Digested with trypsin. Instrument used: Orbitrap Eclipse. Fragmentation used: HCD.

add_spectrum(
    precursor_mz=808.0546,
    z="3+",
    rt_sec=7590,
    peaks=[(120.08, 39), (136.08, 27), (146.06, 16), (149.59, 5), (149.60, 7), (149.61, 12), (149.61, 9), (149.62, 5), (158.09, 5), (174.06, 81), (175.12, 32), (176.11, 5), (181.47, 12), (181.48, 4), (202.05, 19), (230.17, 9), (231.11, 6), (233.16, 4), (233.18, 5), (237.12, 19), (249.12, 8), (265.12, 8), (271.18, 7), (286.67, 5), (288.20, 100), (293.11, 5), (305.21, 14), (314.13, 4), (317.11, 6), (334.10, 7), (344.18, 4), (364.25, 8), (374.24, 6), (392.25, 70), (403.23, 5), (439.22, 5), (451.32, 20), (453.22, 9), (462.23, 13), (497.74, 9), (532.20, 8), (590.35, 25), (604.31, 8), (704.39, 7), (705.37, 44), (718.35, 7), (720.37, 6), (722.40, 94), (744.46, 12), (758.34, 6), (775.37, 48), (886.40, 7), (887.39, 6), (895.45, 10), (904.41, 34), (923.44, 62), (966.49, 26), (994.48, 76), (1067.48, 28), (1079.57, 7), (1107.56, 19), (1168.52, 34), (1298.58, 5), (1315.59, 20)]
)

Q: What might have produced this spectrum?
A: [+304.2071]-SPTDW[+31.9898]ALFTYEGNSNDIR
Probability correct: 90%
Runners-up: none

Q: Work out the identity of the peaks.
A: {"175.12": "y1", "288.20": "y2", "403.23": "y3", "604.31": "y5", "718.35": "y6", "775.37": "y7", "904.41": "y8", "1067.48": "y9", "1168.52": "y10", "1315.59": "y11", "392.25": "b1", "590.35": "b3", "705.37": "b4", "923.44": "b5", "994.48": "b6", "1107.56": "b7", "158.09": "y1-NH3", "271.18": "y2-NH3", "758.34": "y7-NH3", "886.40": "y8-H2O", "887.39": "y8-NH3", "1298.58": "y11-NH3", "364.25": "a1", "895.45": "a5", "966.49": "a6", "1079.57": "a7", "231.11": "FT-H2O internal", "237.12": "TY-CO internal", "249.12": "FT internal", "265.12": "TY internal", "293.11": "YE internal", "314.13": "PTD internal", "317.11": "SND internal", "334.10": "DW[+31.9898] internal", "532.20": "PTDW[+31.9898] internal", "120.08": "immonium F", "136.08": "immonium Y", "305.21": "intact tag"}

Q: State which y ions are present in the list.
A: y1, y2, y3, y5, y6, y7, y8, y9, y10 and y11.

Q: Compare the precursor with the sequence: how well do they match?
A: Error in ppm: +0.4 (calculated m/z 808.0543).